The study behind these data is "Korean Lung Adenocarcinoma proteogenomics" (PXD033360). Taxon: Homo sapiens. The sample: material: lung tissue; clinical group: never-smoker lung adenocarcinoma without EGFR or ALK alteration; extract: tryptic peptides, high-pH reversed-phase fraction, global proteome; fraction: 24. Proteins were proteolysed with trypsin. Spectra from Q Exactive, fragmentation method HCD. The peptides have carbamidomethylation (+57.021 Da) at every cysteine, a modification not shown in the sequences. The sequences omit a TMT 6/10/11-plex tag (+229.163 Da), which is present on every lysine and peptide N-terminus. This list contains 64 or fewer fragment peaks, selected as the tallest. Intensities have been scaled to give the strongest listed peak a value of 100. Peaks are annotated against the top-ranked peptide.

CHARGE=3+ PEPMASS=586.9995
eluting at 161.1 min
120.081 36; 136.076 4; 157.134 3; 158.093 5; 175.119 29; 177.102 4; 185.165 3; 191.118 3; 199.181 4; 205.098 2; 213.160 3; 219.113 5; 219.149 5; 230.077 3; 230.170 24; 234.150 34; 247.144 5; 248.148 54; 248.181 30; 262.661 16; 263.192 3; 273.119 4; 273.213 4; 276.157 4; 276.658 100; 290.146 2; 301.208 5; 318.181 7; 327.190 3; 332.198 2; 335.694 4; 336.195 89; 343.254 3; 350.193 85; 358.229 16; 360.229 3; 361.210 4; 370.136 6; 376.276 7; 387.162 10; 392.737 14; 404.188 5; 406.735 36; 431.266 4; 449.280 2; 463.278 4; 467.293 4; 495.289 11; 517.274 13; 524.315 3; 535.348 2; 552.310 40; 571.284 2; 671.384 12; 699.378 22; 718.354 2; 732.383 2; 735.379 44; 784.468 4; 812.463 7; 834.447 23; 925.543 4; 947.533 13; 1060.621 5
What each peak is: y1+ +R = 175.12; y2+ +D = 290.15; y3+ +N = 404.19; y4+ +I = 517.27; y6+ +FA = 735.38; y7+ +V = 834.45; y8+ +L = 947.53; y9+ +L = 1060.62; b1+ +A = 301.21; b2+ +G = 358.23; b3+ +H = 495.29; b3++ = 248.15; b4+ +G = 552.31; b4++ = 276.66; b5+ +F = 699.38; b5++ = 350.19; b6+ +L = 812.46; b6++ = 406.74; b7+ +L = 925.54; b7++ = 463.28; y1-NH3+ = 158.09; y2-NH3+ = 273.12; y3-NH3+ = 387.16; y5-NH3+ = 571.28; y6-NH3+ = 718.35; a1+ = 273.21; a3+ = 467.29; a4+ = 524.32; a5+ = 671.38; a6+ = 784.47; int GF-CO = 177.10; int LV-CO = 185.17; int FA-CO = 191.12; int GF = 205.10; int LV = 213.16; int FA = 219.11; int VF-CO = 219.15; int ND = 230.08; int VF = 247.14; int GFL = 318.18; int FAI = 332.20; int LVF = 360.23; int GFLL = 431.27; immonium F = 120.08; cleaved tag = 230.17
Putative peptide: AGHGFLLVFAINDR
Confidence: almost certain
PTMs: only the fixed ones
Chemical formula: C79[13C]4H128N21[15N]O20
Error: -0.7 ppm
Explained intensity: 74%
Bond coverage: 12 of 13
Protein match: Ras-related protein R-Ras (RRAS, P10301)
Protein positions: 100-113
Order taken from the database: F9-A10